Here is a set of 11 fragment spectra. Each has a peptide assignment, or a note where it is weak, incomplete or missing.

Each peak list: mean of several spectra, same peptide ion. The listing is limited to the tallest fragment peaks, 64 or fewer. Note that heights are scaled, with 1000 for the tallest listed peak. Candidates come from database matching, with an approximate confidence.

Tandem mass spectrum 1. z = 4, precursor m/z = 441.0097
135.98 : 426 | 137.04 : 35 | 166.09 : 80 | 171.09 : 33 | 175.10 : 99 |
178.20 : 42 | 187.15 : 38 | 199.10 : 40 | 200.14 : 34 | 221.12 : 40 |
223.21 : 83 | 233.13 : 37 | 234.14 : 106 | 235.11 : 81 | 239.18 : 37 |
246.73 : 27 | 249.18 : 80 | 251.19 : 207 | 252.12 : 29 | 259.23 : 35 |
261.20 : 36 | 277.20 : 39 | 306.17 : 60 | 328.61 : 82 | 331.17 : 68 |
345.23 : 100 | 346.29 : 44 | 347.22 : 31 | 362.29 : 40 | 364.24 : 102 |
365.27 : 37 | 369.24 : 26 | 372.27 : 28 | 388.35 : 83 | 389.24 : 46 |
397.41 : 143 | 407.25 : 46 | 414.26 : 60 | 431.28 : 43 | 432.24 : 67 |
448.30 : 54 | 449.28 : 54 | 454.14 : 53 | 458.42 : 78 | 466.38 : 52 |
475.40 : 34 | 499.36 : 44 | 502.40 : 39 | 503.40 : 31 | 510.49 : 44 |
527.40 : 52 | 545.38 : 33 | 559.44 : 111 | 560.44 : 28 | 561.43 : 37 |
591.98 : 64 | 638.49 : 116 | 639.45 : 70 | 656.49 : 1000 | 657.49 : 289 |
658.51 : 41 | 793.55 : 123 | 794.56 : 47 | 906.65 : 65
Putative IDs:
1. NLHTIYILHPTLGLR, probability 98%
Modified residues: none; Explained intensity: 56%; Stretches of unproven order: N1-T4, G13-L14
Peak assignments: 135.98 immonium Y; 175.10 y1+; 345.23 y3+; 388.35 y7-H2O++; 397.41 y7++; 448.30 b4-H2O+; 458.42 y4+; 466.38 b4+; 510.49 y9++; 559.44 y5+; 560.44 y5+ isotope; 561.43 b5-H2O+; 591.98 y10++; 638.49 y6-H2O+; 656.49 y6+; 657.49 y6+ isotope; 793.55 y7+; 794.56 y7+ isotope; 906.65 y8+

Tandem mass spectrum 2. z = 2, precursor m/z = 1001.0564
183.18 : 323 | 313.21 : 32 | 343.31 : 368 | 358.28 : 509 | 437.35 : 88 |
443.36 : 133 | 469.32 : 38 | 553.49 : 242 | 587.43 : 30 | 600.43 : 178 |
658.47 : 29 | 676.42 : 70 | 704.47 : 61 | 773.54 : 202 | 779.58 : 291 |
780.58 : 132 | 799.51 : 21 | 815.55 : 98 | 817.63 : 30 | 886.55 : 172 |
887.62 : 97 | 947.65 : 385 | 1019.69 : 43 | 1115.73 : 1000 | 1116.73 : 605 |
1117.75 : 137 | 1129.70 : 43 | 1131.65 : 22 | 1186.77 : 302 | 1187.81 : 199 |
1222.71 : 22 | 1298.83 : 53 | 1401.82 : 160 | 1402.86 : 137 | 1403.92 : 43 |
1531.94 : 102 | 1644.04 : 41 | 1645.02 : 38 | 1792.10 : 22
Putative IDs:
1. PIFIESQAPAPAPEPIPVK, probability 90%
Modified residues: none; Explained intensity: 84%; Stretches of unproven order: P1-F3, I4-E5, S6-Q7, P9-A10, P11-A12, P13-E14, P15-I16, P17-K19
Peak assignments: 183.18 a2+; 343.31 y3+; 358.28 b3+; 443.36 a4+; 553.49 y5+; 600.43 b5+; 779.58 y7+; 780.58 y7+ isotope; 815.55 b7+; 886.55 b8+; 887.62 b8+ isotope; 947.65 y9+; 1115.73 y11+; 1116.73 y11+ isotope; 1186.77 y12+; 1187.81 y12+ isotope; 1222.71 b12+; 1401.82 y14+; 1402.86 y14+ isotope; 1644.04 y16+; 1645.02 y16+ isotope

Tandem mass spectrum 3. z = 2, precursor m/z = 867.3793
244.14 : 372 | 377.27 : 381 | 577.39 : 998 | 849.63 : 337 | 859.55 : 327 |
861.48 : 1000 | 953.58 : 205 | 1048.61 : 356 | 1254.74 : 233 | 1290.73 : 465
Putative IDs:
1. NAEEQDWFHSLSDR, probability 90%
Modified residues: none; Explained intensity: 61%; Stretches of unproven order: N1-E4, Q5-W7, F8-H9, S10-L11, S12-R14
Peak assignments: 377.27 y3+; 577.39 y5+; 861.48 y7+; 1290.73 y10+

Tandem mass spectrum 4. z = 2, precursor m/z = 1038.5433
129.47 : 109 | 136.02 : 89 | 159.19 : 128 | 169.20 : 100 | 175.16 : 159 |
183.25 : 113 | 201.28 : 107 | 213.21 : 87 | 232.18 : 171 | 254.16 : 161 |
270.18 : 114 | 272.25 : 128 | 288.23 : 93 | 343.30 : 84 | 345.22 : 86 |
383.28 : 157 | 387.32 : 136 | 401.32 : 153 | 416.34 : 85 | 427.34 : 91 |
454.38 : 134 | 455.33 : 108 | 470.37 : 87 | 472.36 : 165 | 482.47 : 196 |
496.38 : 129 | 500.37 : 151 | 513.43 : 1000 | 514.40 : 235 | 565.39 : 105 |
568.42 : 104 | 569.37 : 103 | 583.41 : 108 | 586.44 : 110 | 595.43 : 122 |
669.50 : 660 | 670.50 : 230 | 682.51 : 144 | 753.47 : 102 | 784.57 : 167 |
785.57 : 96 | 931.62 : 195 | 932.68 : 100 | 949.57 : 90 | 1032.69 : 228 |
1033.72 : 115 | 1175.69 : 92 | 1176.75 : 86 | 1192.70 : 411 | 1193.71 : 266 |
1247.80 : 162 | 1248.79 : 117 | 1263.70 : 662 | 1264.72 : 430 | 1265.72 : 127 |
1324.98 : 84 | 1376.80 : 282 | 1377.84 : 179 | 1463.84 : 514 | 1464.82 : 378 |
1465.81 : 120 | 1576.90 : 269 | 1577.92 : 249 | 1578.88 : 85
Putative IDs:
1. LGTEVLSLAC(cam)TFDGVPALGR, probability 99%
Modified residues: carbamidomethylation on C10; Explained intensity: 69%; Stretches of unproven order: L1-T3, G14-V15
Peak assignments: 175.16 y1+; 232.18 y2+; 254.16 b3-H2O+; 272.25 b3+; 345.22 y3+; 383.28 b4-H2O+; 401.32 b4+; 416.34 y4+; 472.36 a5+; 496.38 y5-NH3+; 500.37 b5+; 513.43 y5+; 514.40 y5+ isotope; 595.43 b6-H2O+ or y6-NH3+; 669.50 y7+; 670.50 y7+ isotope; 682.51 b7-H2O+; 784.57 y8+; 931.62 y9+; 932.68 y9+ isotope; 1032.69 y10+; 1033.72 y10+ isotope; 1175.69 y11-NH3+; 1176.75 y11-NH3+ isotope; 1192.70 y11+; 1193.71 y11+ isotope; 1263.70 y12+; 1264.72 y12+ isotope; 1376.80 y13+; 1377.84 y13+ isotope; 1463.84 y14+; 1576.90 y15+; 1577.92 y15+ isotope

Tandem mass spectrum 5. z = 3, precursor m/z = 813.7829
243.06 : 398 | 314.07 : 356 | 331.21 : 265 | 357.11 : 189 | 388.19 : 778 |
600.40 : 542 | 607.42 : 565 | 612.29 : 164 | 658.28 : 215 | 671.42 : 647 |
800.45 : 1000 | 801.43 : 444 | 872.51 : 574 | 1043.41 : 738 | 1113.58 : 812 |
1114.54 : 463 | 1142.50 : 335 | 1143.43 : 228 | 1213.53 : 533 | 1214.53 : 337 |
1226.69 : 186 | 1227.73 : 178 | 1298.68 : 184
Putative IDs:
1. LGASTVEAQEGVAIEIAEAVIGALK, probability 90%
Modified residues: none; Explained intensity: 83%; Stretches of unproven order: L1-E7, A8-G11, E15-A17, V20-I21, A23-K25
Peak assignments: 331.21 y3+; 388.19 y4+; 600.40 y6+; 607.42 b13++; 658.28 b7+; 671.42 y7+; 800.45 y8+; 801.43 y8+ isotope; 1043.41 b11+; 1113.58 y11+; 1114.54 y11+ isotope; 1142.50 b12+; 1143.43 b12+ isotope; 1213.53 b13+; 1214.53 b13+ isotope; 1226.69 y12+; 1227.73 y12+ isotope; 1298.68 a14+

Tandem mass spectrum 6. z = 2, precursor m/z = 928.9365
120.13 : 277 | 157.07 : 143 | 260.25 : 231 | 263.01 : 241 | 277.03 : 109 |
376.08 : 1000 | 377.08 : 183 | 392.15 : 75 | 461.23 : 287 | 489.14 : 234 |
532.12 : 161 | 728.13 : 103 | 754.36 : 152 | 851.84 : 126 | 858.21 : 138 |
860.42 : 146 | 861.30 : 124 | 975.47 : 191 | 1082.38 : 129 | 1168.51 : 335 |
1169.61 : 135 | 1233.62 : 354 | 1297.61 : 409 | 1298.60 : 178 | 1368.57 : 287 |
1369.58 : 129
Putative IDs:
1. LDM(ox)LAEEDLGSM(ox)PYLK, probability 90%
Modified residues: oxidation on M3 and oxidation on M12; Explained intensity: 63%; Species: Zea mays; Stretches of unproven order: L1-M3, E7-G10, S11-Y14, L15-K16
Peak assignments: 260.25 y2+; 376.08 b3+; 377.08 b3+ isotope; 461.23 a4+; 489.14 b4+; 532.12 a5+; 754.36 y6+; 1168.51 y10+; 1169.61 y10+ isotope; 1297.61 y11+; 1298.60 y11+ isotope; 1368.57 y12+; 1369.58 y12+ isotope

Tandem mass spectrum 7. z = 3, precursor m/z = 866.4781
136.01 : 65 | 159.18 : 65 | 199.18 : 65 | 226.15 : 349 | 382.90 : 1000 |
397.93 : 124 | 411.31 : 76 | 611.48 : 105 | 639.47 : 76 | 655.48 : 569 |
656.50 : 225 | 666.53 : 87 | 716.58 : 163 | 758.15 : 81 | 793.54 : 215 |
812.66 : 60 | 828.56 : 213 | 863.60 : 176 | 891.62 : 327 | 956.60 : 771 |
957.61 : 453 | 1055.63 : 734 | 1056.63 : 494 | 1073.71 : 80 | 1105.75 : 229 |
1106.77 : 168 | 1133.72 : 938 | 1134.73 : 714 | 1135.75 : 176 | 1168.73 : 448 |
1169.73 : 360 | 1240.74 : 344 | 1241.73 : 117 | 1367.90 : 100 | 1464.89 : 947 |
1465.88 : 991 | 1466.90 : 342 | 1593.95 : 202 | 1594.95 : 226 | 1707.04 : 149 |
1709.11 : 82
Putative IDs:
1. RAIVNTHVIEPQALVEFFGTLSR, probability 90%
Modified residues: none; Explained intensity: 71%; Stretches of unproven order: R1-T6, H7-V8, Q12-A13, E16-R23
Peak assignments: 411.31 b11+++; 611.48 y11-H2O++; 655.48 b6+; 656.50 b6+ isotope; 812.66 b15-H2O++; 863.60 a8+; 891.62 b8+; 956.60 y8+; 957.61 y8+ isotope; 1055.63 y9+; 1056.63 y9+ isotope; 1105.75 a10+; 1133.72 b10+; 1134.73 b10+ isotope; 1168.73 y10+; 1169.73 y10+ isotope; 1367.90 y12+; 1464.89 y13+; 1465.88 y13+ isotope; 1593.95 y14+; 1594.95 y14+ isotope; 1707.04 y15+

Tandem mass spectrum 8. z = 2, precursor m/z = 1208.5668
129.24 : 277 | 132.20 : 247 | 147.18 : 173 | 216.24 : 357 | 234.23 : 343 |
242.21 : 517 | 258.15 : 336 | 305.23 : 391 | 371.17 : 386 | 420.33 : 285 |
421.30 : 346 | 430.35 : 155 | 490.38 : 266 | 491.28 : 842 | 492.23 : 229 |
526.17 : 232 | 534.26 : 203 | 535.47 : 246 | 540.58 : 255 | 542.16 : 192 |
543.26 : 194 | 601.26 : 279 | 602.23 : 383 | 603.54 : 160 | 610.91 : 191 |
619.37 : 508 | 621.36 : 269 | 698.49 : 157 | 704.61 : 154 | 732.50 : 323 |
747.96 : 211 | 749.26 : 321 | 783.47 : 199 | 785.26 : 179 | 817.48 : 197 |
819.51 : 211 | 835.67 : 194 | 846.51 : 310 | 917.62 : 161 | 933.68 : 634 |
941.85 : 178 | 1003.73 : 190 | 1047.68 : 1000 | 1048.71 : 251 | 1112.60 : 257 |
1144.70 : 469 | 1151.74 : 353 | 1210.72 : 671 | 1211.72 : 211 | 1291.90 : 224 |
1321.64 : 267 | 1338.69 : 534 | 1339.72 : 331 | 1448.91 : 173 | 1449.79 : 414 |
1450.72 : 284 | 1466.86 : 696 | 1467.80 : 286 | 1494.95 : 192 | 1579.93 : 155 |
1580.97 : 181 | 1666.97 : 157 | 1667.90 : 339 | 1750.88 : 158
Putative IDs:
1. LQEYNTSLQ(deam)QYNSNLQADASK, probability 35%
2. LQEYN(deam)TSLQQYNSNLQADASK, probability 35%
3. LQEYNTSLQQ(deam)YNSNLQADASK, probability 20%
4. LQEYNTSLQQYN(deam)SNLQADASK, probability 5%
The peaks do not settle the modification site.
Peak assignments for the first candidate: 129.24 y1-H2O+; 147.18 y1+; 216.24 y2-H2O+; 234.23 y2+; 242.21 b2+; 305.23 y3+; 371.17 b3+; 420.33 y4+; 491.28 y5+; 492.23 y5+ isotope; 534.26 b4+; 619.37 y6+; 732.50 y7+; 749.26 b6+; 819.51 b7-NH3+; 846.51 y8+; 933.68 y9+; 1047.68 y10+; 1048.71 y10+ isotope; 1210.72 y11+; 1211.72 y11+ isotope; 1321.64 y12-NH3+; 1338.69 y12+; 1339.72 y12+ isotope; 1467.80 y13+; 1580.97 y14+; 1667.90 y15+; 1750.88 y16-H2O+

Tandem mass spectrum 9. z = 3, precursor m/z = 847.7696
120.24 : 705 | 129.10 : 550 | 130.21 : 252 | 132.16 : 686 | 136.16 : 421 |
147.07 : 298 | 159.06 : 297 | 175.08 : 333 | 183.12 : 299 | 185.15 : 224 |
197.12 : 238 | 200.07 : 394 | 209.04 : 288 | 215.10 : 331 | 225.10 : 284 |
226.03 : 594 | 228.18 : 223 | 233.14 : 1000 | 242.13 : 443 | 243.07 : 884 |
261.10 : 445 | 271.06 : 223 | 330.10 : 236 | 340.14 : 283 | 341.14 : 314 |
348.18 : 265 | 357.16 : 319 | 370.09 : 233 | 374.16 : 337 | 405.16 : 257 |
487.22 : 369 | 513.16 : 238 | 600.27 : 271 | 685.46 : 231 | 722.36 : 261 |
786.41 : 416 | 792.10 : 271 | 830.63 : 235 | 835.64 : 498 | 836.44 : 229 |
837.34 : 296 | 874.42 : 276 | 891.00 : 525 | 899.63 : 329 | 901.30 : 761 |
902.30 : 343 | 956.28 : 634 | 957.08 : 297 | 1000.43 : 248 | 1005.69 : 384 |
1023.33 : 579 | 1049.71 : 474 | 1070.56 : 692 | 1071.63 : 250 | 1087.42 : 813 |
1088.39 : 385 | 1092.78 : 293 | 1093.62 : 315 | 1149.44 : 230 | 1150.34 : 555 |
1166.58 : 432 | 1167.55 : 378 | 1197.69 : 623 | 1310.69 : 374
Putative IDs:
1. NQNSSVIQ(deam)YIQVHQDDAILNIK, probability 45%
2. NQNSSVIQYIQ(deam)VHQDDAILNIK, probability 25%
3. NQNSSVIQYIQVHQ(deam)DDAILNIK, probability 20%
4. NQN(deam)SSVIQYIQVHQDDAILNIK, probability 10%
The peaks do not settle the modification site.
Peak assignments for the first candidate: 129.10 y1-H2O+; 136.16 immonium Y; 147.07 y1+; 215.10 a2+; 225.10 b2-H2O+; 242.13 y2-H2O+; 243.07 b2+; 340.14 b3-NH3+; 357.16 b3+; 374.16 y3+; 487.22 y4+; 513.16 b5-H2O+; 600.27 y5+; 786.41 y7+; 835.64 y14++; 901.30 y8+; 902.30 y8+ isotope; 956.28 y16++; 1049.71 y18++; 1150.34 y20++; 1166.58 y10+; 1167.55 y10+ isotope

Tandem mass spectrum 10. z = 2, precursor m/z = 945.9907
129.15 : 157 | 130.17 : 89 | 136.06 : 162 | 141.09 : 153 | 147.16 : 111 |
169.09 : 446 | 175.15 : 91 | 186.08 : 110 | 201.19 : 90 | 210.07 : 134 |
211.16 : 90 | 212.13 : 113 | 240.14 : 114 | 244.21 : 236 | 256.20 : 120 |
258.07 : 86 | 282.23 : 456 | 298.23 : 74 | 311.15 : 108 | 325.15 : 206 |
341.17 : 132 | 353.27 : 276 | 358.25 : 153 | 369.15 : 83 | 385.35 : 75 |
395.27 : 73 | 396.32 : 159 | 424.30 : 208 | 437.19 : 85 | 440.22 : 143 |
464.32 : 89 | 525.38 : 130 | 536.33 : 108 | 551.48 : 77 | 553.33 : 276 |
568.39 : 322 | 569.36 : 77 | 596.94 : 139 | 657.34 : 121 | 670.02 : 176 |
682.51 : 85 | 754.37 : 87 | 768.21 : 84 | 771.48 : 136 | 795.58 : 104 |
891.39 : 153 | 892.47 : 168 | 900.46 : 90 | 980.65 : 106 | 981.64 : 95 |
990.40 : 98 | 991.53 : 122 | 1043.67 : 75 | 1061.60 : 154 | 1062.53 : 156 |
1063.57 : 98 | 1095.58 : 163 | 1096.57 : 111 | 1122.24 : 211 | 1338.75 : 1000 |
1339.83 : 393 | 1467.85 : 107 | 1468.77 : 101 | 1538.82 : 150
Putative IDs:
1. PALAAEPC(cam)TGQLNPLNPK, probability 99%
Modified residues: carbamidomethylation on C8; Explained intensity: 58%; Stretches of unproven order: P1-A2, P7-T9, G10-Q11, P14-L15
Peak assignments: 129.15 y1-H2O+; 141.09 a2+; 147.16 y1+; 169.09 b2+; 244.21 y2+; 282.23 b3+; 341.17 y3-NH3+; 353.27 b4+; 358.25 y3+; 396.32 a5+; 424.30 b5+; 525.38 a6+; 536.33 b6-NH3+; 551.48 y5-NH3+; 553.33 b6+; 568.39 y5+; 569.36 y5+ isotope; 670.02 y12++; 682.51 y6+; 795.58 y7+; 980.65 y9+; 1096.57 b11+; 1338.75 y12+; 1339.83 y12+ isotope; 1467.85 y13+; 1468.77 y13+ isotope; 1538.82 y14+

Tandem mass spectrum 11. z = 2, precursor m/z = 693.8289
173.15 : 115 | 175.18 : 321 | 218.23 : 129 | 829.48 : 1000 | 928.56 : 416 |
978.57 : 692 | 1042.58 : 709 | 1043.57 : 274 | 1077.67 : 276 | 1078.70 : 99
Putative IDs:
1. MNVNVSFM(ox)SVSR, probability 90%
Modified residues: oxidation on M8; Explained intensity: 71%; Stretches of unproven order: M1-V3, S6-S11
Peak assignments: 175.18 y1+; 218.23 a2+; 829.48 y7+; 928.56 y8+; 1042.58 y9+; 1043.57 y9+ isotope

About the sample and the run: The sample analysed here came from Zea mays. How were the ions fragmented? By HCD. Low-resolution MS/MS; allow 0.5 m/z on fragment masses.